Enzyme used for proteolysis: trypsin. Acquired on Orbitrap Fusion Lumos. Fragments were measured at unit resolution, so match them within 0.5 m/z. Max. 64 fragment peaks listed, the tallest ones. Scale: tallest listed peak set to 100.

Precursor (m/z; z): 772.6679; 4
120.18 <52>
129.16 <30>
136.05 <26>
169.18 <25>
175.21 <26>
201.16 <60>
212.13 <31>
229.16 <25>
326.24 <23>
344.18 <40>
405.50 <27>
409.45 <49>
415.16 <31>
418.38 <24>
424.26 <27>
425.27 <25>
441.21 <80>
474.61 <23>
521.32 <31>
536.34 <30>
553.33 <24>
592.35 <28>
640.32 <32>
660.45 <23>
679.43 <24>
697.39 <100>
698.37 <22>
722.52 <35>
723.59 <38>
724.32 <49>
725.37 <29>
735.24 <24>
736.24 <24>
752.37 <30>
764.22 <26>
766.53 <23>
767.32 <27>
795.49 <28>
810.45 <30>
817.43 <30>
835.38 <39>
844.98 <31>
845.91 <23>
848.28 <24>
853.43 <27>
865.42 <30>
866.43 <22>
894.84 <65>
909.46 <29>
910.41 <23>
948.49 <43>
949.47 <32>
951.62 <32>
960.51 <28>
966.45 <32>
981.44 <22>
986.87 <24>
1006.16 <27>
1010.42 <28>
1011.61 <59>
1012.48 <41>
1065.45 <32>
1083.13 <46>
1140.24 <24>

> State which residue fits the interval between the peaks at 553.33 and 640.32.
The two peaks differ by 86.99; this matches serine (S), residue mass 87.03.

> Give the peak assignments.
y7 697.39
Imm-F 120.18
b19^2 1083.13
y14^2 722.52
y6 640.32
y18^2 966.45
y5-NH3 or b4-H2O 536.34
y8 810.45
b8 960.51
b17^2 1006.16
b7^2 424.26
Imm-Y 136.05
y1 175.21
y5 553.33
y7-H2O 679.43
b11^2 660.45
y7+i 698.37

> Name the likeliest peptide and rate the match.
FKDYVHGIPVYLIVHDNPGLLGSGAHLR
Est. probability: 0.99

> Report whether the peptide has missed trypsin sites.
1 missed, following K2.

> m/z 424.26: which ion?
What appears at m/z 424.26 is b7^2, namely the first 7 residues (FKDYVHG), charge 2+.